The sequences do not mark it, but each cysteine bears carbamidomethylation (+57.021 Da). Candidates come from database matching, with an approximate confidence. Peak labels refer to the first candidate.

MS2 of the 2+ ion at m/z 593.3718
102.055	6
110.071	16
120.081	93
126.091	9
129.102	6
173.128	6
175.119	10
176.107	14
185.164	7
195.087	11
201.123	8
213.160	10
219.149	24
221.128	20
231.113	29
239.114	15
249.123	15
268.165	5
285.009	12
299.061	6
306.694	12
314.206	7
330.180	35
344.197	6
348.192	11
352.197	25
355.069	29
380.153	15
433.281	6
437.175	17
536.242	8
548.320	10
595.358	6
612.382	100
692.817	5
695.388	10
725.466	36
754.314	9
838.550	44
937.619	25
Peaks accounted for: y(1) +R 175.119, y(5) 612.382, y(5) 2+ 306.694, y(6) +L 725.466, y(7) +L 838.550, y(8) +V 937.619, b(2) +FT 249.123, b(3) +V 348.192, y(5)-NH3 595.358, b(2)-H2O 231.113, b(3)-H2O 330.180, a(2) 221.128, TV-CO internal 173.128, VL-CO internal 185.164, TV internal 201.123, VL internal 213.160, PK(ac) internal 268.165, TVL internal 314.206, imm F 120.081, imm K(ac)-NH3 126.091
Ranked matches:
1. FTVLLPK(ac)VAR [0.99]
Calculated mass: 1184.7281 Da; Bonds covered: 5 of 9; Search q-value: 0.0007; Source protein: ABC transporter ATP-binding protein (SCO3958, Q9ZBX4); Species: Streptomyces coelicolor; Precursor neutral mass: 1184.729 Da; Order not shown by the fragments: F1-T2, P6-A9

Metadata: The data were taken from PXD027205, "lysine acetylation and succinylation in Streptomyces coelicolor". This one is from Streptomyces coelicolor. The sample: strain: M145; material: mycelium cells; medium: TSB with 50 mM glucose; time: log phase, 2 days. Digestion protease: trypsin. The peptide ions were fragmented by HCD; the mass spectrometer was Q Exactive HF-X.